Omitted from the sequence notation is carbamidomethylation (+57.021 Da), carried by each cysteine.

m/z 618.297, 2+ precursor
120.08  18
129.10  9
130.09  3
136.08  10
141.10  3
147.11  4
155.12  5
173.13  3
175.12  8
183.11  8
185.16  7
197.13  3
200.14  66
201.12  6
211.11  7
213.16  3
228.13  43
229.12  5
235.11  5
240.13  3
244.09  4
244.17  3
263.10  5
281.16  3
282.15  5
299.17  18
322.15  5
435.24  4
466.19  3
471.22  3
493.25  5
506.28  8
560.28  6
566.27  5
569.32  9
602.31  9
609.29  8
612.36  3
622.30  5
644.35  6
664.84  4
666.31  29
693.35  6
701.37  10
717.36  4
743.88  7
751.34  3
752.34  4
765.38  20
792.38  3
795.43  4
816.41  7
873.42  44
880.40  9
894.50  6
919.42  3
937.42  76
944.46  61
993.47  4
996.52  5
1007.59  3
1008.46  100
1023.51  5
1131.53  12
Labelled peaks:
175.12  y1 +R
322.15  y2 +M[Oxidation]
435.24  y3 +I
506.28  y4 +A
666.31  y5 +C
765.38  y6 +V
880.40  y7 +D
937.42  y8 +G
1008.46  y9 +A
228.13  b2 +NL
299.17  b3 +A
471.22  b5 +GD
602.31  y5-64
701.37  y6-64
816.41  y7-64
873.42  y8-64
919.42  y8-18
944.46  y9-64
211.11  b2-17
281.16  b3-18
282.15  b3-17
200.14  a2
609.29  precursor-18^2
244.09  int(AGD)
Peptide: NLAGDVCAIM[Oxidation]R 99%
Modified residues: oxidation on M10
Protein match: SWI/SNF complex subunit SMARCC2 (SMARCC2, Q8TAQ2)
Residues: 489-499
Taxon: Homo sapiens
Precursor neutral mass: 1234.579 Da
Order taken from the database: N1-L2

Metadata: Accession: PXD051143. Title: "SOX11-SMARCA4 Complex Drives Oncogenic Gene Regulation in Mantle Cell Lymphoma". The sample material stems from Homo sapiens. Recorded for this sample: strain: JVM2; material: nuclear protein extract; genotype: BioID2-SOX11 fusion; treatment: doxycycline 0.1 ug/mL and biotin 50 uM; time: 24 h; extract: streptavidin pull-down of biotinylated proteins. Peptides were generated by digestion with trypsin. Acquisition details: instrument Orbitrap Fusion Lumos, fragmentation HCD.